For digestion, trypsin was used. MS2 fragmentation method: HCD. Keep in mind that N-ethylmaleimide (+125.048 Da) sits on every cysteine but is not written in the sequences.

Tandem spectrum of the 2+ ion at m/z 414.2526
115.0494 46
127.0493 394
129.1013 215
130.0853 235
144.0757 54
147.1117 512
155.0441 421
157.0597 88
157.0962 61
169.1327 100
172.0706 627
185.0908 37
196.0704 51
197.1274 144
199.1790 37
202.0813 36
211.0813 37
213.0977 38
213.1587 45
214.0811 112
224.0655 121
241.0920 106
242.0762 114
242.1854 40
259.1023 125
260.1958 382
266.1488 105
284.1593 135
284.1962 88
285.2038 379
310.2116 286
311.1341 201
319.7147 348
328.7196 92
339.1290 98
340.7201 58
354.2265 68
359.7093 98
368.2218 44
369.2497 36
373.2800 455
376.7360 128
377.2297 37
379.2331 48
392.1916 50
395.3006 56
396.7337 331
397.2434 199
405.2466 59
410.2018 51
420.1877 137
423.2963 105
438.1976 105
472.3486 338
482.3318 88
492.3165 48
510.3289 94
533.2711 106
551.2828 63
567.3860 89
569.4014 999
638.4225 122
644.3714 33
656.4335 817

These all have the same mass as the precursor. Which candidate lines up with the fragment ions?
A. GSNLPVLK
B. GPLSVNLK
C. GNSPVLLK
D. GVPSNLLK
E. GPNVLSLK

GNSPVLLK, option C. Count the b and y ions that match: 5 for A, 2 for B, 10 for C, 4 for D and 2 for E.

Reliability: very high
Peak assignments: y1-H2O = 129.1013, y1-NH3 = 130.0853, a2 = 144.0757, y1 = 147.1117, b2-NH3 = 155.0441, int(SP-CO) = 157.0962, int(PV-CO) = 169.1327, b2 = 172.0706, int(SP) = 185.0908, int(PV) = 197.1274, int(NS) = 202.0813, int(VL) = 213.1587, b3-H2O = 241.0920, b3-NH3 = 242.0762, y2-H2O = 242.1854, b3 = 259.1023, y2 = 260.1958, int(SPV-H2O) = 266.1488, int(SPV) = 284.1593, y5 2+ = 285.2038, int(PVL) = 310.2116, y6-H2O 2+ = 319.7147, y6 2+ = 328.7196, b4-NH3 = 339.1290, y3 = 373.2800, y7-H2O 2+ = 376.7360, y7-NH3 2+ = 377.2297, int(SPVL) = 397.2434, parent-H2O 2+ = 405.2466, int(PVLL) = 423.2963, b5-NH3 = 438.1976, y4 = 472.3486, b6-NH3 = 551.2828, y5 = 569.4014, y6-H2O = 638.4225, y6 = 656.4335